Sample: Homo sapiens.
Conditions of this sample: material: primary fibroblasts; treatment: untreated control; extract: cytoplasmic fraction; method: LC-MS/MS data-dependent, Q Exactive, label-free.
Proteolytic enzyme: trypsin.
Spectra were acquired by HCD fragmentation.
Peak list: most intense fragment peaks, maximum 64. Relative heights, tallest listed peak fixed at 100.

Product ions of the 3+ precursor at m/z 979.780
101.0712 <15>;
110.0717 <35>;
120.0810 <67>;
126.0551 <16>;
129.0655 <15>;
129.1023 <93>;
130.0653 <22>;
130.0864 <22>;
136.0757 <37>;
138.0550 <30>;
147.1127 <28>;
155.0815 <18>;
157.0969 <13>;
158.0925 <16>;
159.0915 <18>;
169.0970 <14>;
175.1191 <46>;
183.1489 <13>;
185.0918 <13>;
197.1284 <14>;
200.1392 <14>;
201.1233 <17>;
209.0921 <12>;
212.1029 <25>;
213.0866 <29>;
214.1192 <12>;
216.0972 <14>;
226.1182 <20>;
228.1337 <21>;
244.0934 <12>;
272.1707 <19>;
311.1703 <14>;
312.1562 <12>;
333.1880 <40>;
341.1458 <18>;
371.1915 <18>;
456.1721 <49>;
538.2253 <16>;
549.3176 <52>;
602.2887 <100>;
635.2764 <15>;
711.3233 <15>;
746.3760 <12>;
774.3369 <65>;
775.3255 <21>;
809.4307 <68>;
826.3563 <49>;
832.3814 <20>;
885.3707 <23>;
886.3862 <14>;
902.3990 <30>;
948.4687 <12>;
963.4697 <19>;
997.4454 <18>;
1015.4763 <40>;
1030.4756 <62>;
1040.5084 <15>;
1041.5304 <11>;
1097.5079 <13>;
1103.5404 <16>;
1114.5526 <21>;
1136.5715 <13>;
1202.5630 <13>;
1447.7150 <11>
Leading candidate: VGVDPDQDPPPNNDSFQVLQGDGPDSAR via the M+1 peak 45%; else VGVDPDQDPPPNN[+0.9840]DSFQVLQGDGPDSAR 20%; else VGVDPDQDPPPN[+0.9840]NDSFQVLQGDGPDSAR 15%; else VGVDPDQDPPPNNDSFQ[+0.9840]VLQGDGPDSAR 10%
From protein: Sodium/hydrogen exchanger 7 (SLC9A7, Q96T83)
Protein's organism: Homo sapiens
Matched peaks under the best match: y1 (175.1191); y3 (333.1880); y6 (602.2887); y8 (774.3369); y9 (902.3990); y10 (1015.4763); y11 (1114.5526); b2 (157.0969); b4 (371.1915); b7 (711.3233); b8 (826.3563); y1-NH3 (158.0925); y4-NH3²⁺ (216.0972); y9-NH3 (885.3707); a2 (129.1023); internal GP (155.0815); internal DP-CO (185.0918); internal QV-CO (200.1392); internal PN (212.1029); internal DP (213.0866); internal QV (228.1337); internal DQ (244.0934); internal VDP (312.1562); internal PDQ (341.1458); internal DPDQ (456.1721); internal PPNND (538.2253); internal PPPNND (635.2764); imm. Q (101.0712); imm. F (120.0810)